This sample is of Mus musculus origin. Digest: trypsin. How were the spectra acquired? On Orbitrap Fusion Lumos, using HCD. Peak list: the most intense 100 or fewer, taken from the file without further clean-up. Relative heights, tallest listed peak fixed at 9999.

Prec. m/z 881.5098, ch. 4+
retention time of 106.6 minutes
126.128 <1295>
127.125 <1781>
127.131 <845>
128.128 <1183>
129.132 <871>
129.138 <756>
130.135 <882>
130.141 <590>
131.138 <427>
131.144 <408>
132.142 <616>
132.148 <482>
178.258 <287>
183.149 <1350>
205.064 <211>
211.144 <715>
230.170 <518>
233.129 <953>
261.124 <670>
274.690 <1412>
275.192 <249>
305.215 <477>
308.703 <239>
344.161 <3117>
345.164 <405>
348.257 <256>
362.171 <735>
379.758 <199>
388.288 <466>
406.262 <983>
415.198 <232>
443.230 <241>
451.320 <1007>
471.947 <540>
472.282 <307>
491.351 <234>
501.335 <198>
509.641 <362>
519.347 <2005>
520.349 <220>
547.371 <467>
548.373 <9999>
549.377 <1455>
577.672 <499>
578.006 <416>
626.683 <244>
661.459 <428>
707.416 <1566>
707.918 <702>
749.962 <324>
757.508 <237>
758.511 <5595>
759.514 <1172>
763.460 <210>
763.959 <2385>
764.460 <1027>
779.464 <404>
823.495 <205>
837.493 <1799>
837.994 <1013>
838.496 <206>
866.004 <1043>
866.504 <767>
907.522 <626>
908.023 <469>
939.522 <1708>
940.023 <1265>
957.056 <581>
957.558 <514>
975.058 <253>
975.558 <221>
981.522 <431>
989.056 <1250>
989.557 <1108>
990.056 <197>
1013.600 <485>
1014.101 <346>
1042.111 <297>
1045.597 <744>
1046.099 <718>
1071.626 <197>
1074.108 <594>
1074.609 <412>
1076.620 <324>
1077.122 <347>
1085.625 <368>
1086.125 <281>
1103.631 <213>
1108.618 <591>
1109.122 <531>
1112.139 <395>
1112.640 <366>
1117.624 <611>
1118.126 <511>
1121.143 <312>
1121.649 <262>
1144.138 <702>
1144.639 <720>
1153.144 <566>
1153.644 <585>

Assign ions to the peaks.
ion	m/z
y2	548.373
y4	758.511
int PYT-18	344.161
b8^2	763.959
b2	519.347
b9^2	837.493
reporter ion	127.125
b11^2	939.522
b7^2	707.416
y2 iso1	549.377
y2^2	274.690
int IP-28	183.149
reporter ion	126.128
b11^2 iso1	940.023
b12^2	989.056
reporter ion	128.128
y4 iso1	759.514
b12^2 iso1	989.557
b10^2	866.004
b8^2 iso1	764.460
b9^2 iso1	837.994
y1	451.320
b1	406.262
int PY-28	233.129
reporter ion	130.135
reporter ion	129.132
reporter ion	127.131
b10^2 iso1	866.504
reporter ion	129.138
b13^2	1045.597
int PYT	362.171
b16-18^2 iso1	1144.639
b13^2 iso1	1046.099
int IP	211.144
b7^2 iso1	707.918
b16-18^2	1144.138
int PY	261.124
reporter ion	132.142
b15^2	1117.624
b14^2	1074.108
b15-18^2	1108.618
reporter ion	130.141
b16^2 iso1	1153.644
b16^2	1153.144
b15-18^2 iso1	1109.122
b15^2 iso1	1118.126
reporter ion	132.148
intact tag	305.215
b6	981.522
y3	661.459
reporter ion	131.138
b14^2 iso1	1074.609
reporter ion	131.144
int PYT-18 iso1	345.164
b4	779.464
y2^2 iso1	275.192
a2	491.351
b2 iso1	520.349
int GM(ox)	205.064
b9^2 iso2	838.496
y13^2	823.495
y4^2	379.758
b2-18	501.335
b12^2 iso2	990.056

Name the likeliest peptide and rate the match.
(tmtpro)-TIPYSDK(tmtpro)LFGM(ox)VLGSAPYTVPLPK(tmtpro)
Probability: 99%

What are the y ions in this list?
y1, y2, y3, y4 and y13.